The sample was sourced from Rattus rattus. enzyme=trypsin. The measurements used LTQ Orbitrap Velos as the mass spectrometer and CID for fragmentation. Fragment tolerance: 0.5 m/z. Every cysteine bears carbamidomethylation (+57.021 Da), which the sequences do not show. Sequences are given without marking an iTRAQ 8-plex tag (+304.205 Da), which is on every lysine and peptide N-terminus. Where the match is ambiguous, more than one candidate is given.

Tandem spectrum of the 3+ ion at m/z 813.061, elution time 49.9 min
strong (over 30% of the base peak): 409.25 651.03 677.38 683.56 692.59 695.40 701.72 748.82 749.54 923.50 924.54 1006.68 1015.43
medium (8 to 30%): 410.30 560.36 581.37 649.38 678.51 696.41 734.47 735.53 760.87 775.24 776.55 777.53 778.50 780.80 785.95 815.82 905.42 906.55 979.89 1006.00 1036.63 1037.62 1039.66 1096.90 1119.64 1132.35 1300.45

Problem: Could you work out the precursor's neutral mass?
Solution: Result 2436.161 Da; calc: (m/z − 1.00728) × 3.

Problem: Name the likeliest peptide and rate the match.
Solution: SQEQM[Oxidation]DNFTLDINTAYAR
How sure: 0.99

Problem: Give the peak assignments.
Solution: 409.25 = y3; 560.36 = y10-H2O^2+; 581.37 = y5; 649.38 = b3; 651.03 = b8^2+; 677.38 = y6-H2O; 678.51 = y6-H2O M+1; 692.59 = b9-H2O^2+; 695.40 = y6; 696.41 = y6 M+1; 701.72 = b9^2+; 777.53 = b4; 815.82 = b11^2+; 905.42 = y8-H2O; 923.50 = y8; 979.89 = b14^2+; 1006.00 = b15-H2O^2+; 1015.43 = b15^2+; 1036.63 = y9; 1037.62 = y9 M+1; 1039.66 = b6; 1096.90 = b16^2+; 1119.64 = y10-H2O; 1132.35 = b17^2+

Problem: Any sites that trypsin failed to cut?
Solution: No, none.

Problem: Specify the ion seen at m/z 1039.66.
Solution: Identity of m/z 1039.66: b6 - the first 6 residues (SQEQMD), charge 1+.

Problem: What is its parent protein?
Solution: MICOS complex subunit Mic60 (Immt, Q3KR86, Rattus norvegicus), residues 480 to 497.

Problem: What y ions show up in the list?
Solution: y3, y5, y6, y8 and y9.